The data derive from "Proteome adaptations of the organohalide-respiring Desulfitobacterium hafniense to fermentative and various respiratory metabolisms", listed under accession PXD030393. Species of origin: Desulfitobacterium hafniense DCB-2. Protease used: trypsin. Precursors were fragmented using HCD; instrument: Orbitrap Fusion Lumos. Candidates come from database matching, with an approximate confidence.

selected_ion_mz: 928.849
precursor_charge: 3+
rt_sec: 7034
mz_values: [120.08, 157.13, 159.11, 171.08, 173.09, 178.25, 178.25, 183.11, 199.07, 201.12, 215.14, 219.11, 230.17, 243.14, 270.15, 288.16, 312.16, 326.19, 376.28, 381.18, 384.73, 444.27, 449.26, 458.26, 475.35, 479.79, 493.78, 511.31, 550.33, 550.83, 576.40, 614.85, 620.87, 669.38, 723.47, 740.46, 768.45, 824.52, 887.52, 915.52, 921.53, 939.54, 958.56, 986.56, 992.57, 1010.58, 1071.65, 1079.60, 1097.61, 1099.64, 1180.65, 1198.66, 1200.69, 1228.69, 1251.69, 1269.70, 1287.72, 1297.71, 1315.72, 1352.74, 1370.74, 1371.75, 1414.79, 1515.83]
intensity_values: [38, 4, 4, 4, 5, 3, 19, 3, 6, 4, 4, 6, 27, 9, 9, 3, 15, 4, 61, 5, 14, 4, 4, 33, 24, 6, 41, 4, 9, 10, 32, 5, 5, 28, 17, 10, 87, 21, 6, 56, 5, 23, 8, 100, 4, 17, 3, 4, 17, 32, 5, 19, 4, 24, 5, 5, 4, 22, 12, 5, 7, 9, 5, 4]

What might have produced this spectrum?
[+229.1629]-PPSTGVFALESVTATSADTFTVK[+229.1629]
Certainty: very strong
Other contenders: none in contention

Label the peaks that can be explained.
b8 = 986.56 | b6 = 768.45 | y1 = 376.28 | b7 = 915.52 | imm. F = 120.08 | b9 = 1099.64 | y3 = 576.40 | b5 = 669.38 | intact tag = 230.17 | b10 = 1228.69 | y2 = 475.35 | y6 = 939.54 | b11-H2O = 1297.71 | y5 = 824.52 | y9 = 1198.66 | y8 = 1097.61 | y4 = 723.47 | y7 = 1010.58 | b11 = 1315.72 | a6 = 740.46 | int SVT-H2O = 270.15 | y11 M+1 = 1371.75 | int LE = 243.14 | a8 = 958.56 | y11 = 1370.74 | a7 = 887.52 | int FA = 219.11 | y6-H2O = 921.53 | y10 = 1269.70 | y10-H2O = 1251.69 | int TA = 173.09 | y9-H2O = 1180.65 | y11-H2O = 1352.74 | b12 = 1414.79 | y8-H2O = 1079.60 | b3 = 511.31 | y7-H2O = 992.57 | a11 = 1287.72 | int VT = 201.12 | a10 = 1200.69 | b13 = 1515.83 | int LE-CO = 215.14 | int SVT = 288.16 | a9 = 1071.65 | int VT-H2O = 183.11

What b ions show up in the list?
b3, b5, b6, b7, b8, b9, b10, b11, b12 and b13.

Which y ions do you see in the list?
y1, y2, y3, y4, y5, y6, y7, y8, y9, y10 and y11.

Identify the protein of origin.
Putative cell wall binding repeat 2-containing protein (Dhaf_4483, B8FWI6), residues 304 to 326.